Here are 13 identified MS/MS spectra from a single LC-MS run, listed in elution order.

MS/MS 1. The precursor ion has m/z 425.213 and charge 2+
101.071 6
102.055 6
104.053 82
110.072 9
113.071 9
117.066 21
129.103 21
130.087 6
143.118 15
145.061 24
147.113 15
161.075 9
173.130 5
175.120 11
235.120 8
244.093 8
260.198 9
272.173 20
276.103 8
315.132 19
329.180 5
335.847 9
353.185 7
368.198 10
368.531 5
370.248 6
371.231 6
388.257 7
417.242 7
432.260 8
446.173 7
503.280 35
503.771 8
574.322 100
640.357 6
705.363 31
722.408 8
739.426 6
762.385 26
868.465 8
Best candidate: SGMADQIK
Assignment confidence: 0.99
Runners-up: n/a
Marked peaks: Imm-Q at 101.071, Imm-M at 104.053, a2 at 117.066, y1-18 at 129.103, y1-17 at 130.087, b2 at 145.061, y1 at 147.113, DQ internal at 244.093, y2 at 260.198, b3 at 276.103, ADQ internal at 315.132, y6^2 at 353.185, y3-18 at 370.248, y3-17 at 371.231, y3 at 388.257, MADQ internal at 446.173, y4 at 503.280, y5 at 574.322, y6 at 705.363, y7 at 762.385

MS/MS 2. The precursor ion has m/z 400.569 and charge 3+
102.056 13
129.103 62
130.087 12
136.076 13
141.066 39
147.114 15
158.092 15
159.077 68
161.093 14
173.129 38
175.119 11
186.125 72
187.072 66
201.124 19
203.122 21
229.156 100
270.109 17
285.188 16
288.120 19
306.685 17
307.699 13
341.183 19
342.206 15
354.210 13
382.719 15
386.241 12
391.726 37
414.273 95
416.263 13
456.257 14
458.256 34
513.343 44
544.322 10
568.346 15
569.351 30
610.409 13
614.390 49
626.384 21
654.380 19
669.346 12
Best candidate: RVEAVTGAGALR
Assignment confidence: 0.90
Runners-up: n/a
Marked peaks: Imm-E at 102.056, y1-17 at 158.092, y1 at 175.119, y4 at 416.263, b4 at 456.257, y6 at 544.322

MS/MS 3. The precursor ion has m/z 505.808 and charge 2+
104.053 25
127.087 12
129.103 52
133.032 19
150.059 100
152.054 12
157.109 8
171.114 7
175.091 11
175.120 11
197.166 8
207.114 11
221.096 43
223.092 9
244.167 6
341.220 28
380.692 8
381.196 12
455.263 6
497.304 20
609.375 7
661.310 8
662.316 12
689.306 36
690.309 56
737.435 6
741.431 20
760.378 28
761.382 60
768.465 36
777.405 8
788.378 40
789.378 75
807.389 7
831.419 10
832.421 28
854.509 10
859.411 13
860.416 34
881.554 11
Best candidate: RIPLEQVR
Assignment confidence: 0.90
Runners-up: n/a
Marked peaks: y1-18 at 157.109, y1 at 175.120, b5 at 609.375, b6 at 737.435, y6 at 741.431, y7 at 854.509

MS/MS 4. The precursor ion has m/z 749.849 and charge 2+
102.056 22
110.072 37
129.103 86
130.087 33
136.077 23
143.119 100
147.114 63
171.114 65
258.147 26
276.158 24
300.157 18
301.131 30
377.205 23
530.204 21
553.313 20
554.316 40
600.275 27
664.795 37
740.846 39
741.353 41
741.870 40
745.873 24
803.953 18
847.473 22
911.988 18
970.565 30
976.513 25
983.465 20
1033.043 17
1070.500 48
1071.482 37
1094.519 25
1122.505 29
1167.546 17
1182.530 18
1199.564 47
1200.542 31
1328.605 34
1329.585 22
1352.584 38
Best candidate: GLEESGDRMFTEK
Assignment confidence: 0.99
Runners-up: n/a
Marked peaks: Imm-E at 102.056, y1-18 at 129.103, y1-17 at 130.087, a2 at 143.119, y1 at 147.114, b2 at 171.114, y2-18 at 258.147, y2 at 276.158, b3 at 300.157, y3 at 377.205, y10^2 at 600.275, y11^2 at 664.795, precursor-18^2 at 740.846, precursor-18^2 isotope at 741.353, y8 at 983.465, y9 at 1070.500, b10 at 1122.505, y10-17 at 1182.530, b12 at 1352.584

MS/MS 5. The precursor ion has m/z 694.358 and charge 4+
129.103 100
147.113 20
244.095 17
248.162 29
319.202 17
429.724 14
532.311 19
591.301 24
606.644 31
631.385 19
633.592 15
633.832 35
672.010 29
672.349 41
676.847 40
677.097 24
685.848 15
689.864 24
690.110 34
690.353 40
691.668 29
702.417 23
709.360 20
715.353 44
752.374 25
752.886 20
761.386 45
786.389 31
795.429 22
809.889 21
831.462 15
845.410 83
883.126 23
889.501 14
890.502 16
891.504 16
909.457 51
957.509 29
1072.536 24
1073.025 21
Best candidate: AGDFKIEPVKADDRNDATEAVNVATK
Assignment confidence: 0.99
Runners-up: n/a
Marked peaks: y1-18 at 129.103, y1 at 147.113, b3 at 244.095, y2 at 248.162, y3 at 319.202, b8^2 at 429.724, y5 at 532.311, b16^3 at 591.301, y17^3 at 606.644, y6 at 631.385, y19^3 at 672.010, y19^3 isotope at 672.349, y13-18^2 at 685.848, precursor-18^4 at 689.864, precursor-17^4 at 690.110, b19^3 at 691.668, y7 at 702.417, b20^3 at 715.353, y14^2 at 752.374, b7 at 761.386, b22^3 at 786.389, y22^3 at 795.429, y15^2 at 809.889, y8 at 831.462, y16^2 at 845.410, y17^2 at 909.457, b9 at 957.509, b20^2 at 1072.536

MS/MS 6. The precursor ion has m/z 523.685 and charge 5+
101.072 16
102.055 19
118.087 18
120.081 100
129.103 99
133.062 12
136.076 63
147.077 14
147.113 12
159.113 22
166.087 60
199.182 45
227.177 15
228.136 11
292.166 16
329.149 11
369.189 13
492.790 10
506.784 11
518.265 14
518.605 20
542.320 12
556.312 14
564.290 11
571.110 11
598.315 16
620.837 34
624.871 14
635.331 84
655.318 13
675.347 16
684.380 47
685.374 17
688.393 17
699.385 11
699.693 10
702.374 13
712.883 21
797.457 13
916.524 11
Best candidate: LLYKAPEDGKTAVTSDQIDFFKK
Assignment confidence: 0.90
Runners-up: n/a
Marked peaks: Imm-Q at 101.072, Imm-E at 102.055, Imm-F at 120.081, y1-18 at 129.103, Imm-Y at 136.076, y1 at 147.113, a2 at 199.182, b2 at 227.177, y9^2 at 564.290, y5 at 684.380, b13-17^2 at 685.374, y19^3 at 699.693, y6 at 797.457

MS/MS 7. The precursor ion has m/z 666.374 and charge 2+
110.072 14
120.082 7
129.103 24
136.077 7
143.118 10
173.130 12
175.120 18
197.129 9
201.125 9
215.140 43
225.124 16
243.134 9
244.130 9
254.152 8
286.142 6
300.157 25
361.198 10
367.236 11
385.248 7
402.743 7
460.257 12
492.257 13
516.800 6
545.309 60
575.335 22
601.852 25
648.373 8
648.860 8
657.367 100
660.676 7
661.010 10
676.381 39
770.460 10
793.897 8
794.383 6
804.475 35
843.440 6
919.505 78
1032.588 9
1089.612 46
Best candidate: ELGIDKTTLWR
Assignment confidence: 0.99
Runners-up: n/a
Marked peaks: y1 at 175.120, a2 at 215.140, b2-18 at 225.124, b2 at 243.134, DK internal at 244.130, GID internal at 286.142, b3 at 300.157, y2 at 361.198, y6^2 at 402.743, y7^2 at 460.257, y8^2 at 516.800, y9^2 at 545.309, y4 at 575.335, y10^2 at 601.852, precursor-18^2 at 657.367, y5 at 676.381, y6 at 804.475, y7 at 919.505, y8 at 1032.588, y9 at 1089.612

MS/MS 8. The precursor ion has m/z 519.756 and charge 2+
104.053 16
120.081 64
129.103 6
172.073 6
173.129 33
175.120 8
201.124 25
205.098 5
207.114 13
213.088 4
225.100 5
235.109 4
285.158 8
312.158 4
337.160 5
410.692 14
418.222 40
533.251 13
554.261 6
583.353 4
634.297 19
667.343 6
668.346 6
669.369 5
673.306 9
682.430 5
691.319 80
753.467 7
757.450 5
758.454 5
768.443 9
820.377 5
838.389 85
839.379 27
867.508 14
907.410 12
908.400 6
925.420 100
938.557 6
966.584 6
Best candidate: ISFGTDGWR
Assignment confidence: 0.99
Runners-up: n/a
Marked peaks: Imm-F at 120.081, a2 at 173.129, y1 at 175.120, b2 at 201.124, FG internal at 205.098, SF-28 internal at 207.114, SF internal at 235.109, y6-18^2 at 337.160, y7-18^2 at 410.692, y3 at 418.222, y4 at 533.251, y5 at 634.297, y6-18 at 673.306, y6 at 691.319, y7-18 at 820.377, y7 at 838.389, y8-18 at 907.410, y8-17 at 908.400, y8 at 925.420

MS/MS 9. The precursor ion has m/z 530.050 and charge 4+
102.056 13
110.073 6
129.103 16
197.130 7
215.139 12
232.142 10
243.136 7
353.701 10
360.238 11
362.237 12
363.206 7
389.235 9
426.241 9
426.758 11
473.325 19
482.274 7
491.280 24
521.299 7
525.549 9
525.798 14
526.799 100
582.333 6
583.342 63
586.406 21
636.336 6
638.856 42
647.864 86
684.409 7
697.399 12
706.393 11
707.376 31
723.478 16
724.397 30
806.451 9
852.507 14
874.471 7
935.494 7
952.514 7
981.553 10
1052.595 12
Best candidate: QLKPADAVEIAEEHLLKGR
Assignment confidence: 0.99
Runners-up: n/a
Marked peaks: Imm-E at 102.056, Imm-H at 110.073, EI-28 internal at 215.139, y2 at 232.142, EI internal at 243.136, b7-18^2 at 353.701, y3 at 360.238, y6^2 at 362.237, y10^3 at 389.235, y7^2 at 426.758, y4 at 473.325, y8-18^2 at 482.274, y8^2 at 491.280, precursor-18^4 at 525.549, precursor-17^4 at 525.798, y9^2 at 526.799, y10^2 at 583.342, y5 at 586.406, b6-17 at 636.336, y11-18^2 at 638.856, y11^2 at 647.864, y12^2 at 697.399, b7-18 at 706.393, b7-17 at 707.376, b7 at 724.397, b8-17 at 806.451, y7 at 852.507, y16^2 at 874.471, b9-17 at 935.494, b9 at 952.514, y8 at 981.553, y9 at 1052.595

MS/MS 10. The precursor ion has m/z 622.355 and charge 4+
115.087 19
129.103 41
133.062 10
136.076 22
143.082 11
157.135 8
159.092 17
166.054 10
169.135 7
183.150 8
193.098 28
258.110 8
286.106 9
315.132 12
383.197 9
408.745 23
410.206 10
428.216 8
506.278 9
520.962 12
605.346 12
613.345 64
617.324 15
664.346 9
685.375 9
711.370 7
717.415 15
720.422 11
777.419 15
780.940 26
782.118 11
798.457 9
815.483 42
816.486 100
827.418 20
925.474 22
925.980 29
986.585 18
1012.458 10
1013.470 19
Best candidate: AAWDKILKPIQDKYVEELKAK
Assignment confidence: 0.90
Runners-up: n/a
Marked peaks: a2 at 115.087, y1-18 at 129.103, Imm-Y at 136.076, b2 at 143.082, Imm-W at 159.092, y7^2 at 408.745, y13^3 at 520.962, b6 at 685.375, y6 at 717.415, y13^2 at 780.940, y19^3 at 782.118, b7 at 798.457, y7 at 816.486

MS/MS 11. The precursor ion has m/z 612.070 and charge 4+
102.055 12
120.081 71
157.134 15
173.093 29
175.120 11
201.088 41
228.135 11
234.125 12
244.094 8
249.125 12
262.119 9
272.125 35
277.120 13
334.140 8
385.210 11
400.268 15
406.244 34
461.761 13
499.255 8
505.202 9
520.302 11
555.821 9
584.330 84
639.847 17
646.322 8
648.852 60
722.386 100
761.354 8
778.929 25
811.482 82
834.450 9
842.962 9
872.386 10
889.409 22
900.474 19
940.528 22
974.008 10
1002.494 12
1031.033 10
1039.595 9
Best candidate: AEAINFDQIFEGAVEPGKEPKR
Assignment confidence: 0.99
Runners-up: n/a
Marked peaks: Imm-E at 102.055, Imm-F at 120.081, a2 at 173.093, y1 at 175.120, b2 at 201.088, IN internal at 228.135, NF-28 internal at 234.125, DQ internal at 244.094, FE-28 internal at 249.125, NF internal at 262.119, b3 at 272.125, FE internal at 277.120, FEG internal at 334.140, b4 at 385.210, y3 at 400.268, y7^2 at 406.244, y8-18^2 at 461.761, b5 at 499.255, y9^2 at 520.302, y10^2 at 555.821, y11^2 at 584.330, y12-18^2 at 639.847, b6 at 646.322, y12^2 at 648.852, y13^2 at 722.386, b7 at 761.354, y14^2 at 778.929, y7 at 811.482, y15-17^2 at 834.450, y15^2 at 842.962, b8-17 at 872.386, b8 at 889.409, y16^2 at 900.474, y8 at 940.528, y17^2 at 974.008, b9 at 1002.494, y18^2 at 1031.033, y9 at 1039.595

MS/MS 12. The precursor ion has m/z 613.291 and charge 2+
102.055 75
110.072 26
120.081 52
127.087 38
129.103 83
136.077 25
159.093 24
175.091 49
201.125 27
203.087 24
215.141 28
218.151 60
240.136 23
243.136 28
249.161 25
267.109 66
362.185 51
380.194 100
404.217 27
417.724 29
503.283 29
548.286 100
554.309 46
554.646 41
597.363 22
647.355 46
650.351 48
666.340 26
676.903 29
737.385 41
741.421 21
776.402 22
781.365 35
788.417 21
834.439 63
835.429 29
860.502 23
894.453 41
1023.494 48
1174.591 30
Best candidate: AMELDFSWAR
Assignment confidence: 0.90
Runners-up: n/a
Marked peaks: Imm-E at 102.055, Imm-F at 120.081, Imm-W at 159.093, a2 at 175.091, b2 at 203.087, y5 at 666.340, y6 at 781.365, y7 at 894.453, y8 at 1023.494
Likely co-fragmented peptide: HEIPAVEELEKGPWPSFVADAK (4+), giving y2 at 218.151, b2 at 267.109, b3 at 380.194, y4 at 404.217, y5 at 503.283, b5 at 548.286, b6 at 647.355, y6 at 650.351, y7 at 737.385, b7 at 776.402, y8 at 834.439, y11 at 1174.591

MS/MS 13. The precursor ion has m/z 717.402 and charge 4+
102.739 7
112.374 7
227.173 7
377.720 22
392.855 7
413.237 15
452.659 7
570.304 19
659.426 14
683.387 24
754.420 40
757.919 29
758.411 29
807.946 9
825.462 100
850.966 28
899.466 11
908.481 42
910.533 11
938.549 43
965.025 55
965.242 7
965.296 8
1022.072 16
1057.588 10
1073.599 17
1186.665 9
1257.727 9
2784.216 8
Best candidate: RVQGELAAILDSVQEAIEVADSRGVIK
Assignment confidence: 0.90
Runners-up: n/a
Marked peaks: b7^2 at 377.720, b8^2 at 413.237, b5 at 570.304, y6 at 659.426, b6 at 683.387, b7 at 754.420, y14^2 at 757.919, b8 at 825.462, y16^2 at 850.966, y17-18^2 at 899.466, y17^2 at 908.481, b9 at 938.549, y18^2 at 965.025, y10 at 1073.599, y12 at 1257.727

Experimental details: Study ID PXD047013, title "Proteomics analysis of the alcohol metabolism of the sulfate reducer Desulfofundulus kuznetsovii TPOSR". Sample species: Desulfofundulus sp. TPOSR. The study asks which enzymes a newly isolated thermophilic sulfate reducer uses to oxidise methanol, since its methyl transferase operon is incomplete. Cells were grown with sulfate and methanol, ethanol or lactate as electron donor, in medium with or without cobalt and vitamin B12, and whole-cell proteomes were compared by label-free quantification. Sample conditions: strain: TPOSR (DSM 110707); genome: GCF_011393055.1; material: cells; treatment: methanol (20 mM) as electron donor; time: mid-exponential phase. Digested with trypsin. Instrument: Orbitrap Exploris 480 (fragmentation by HCD).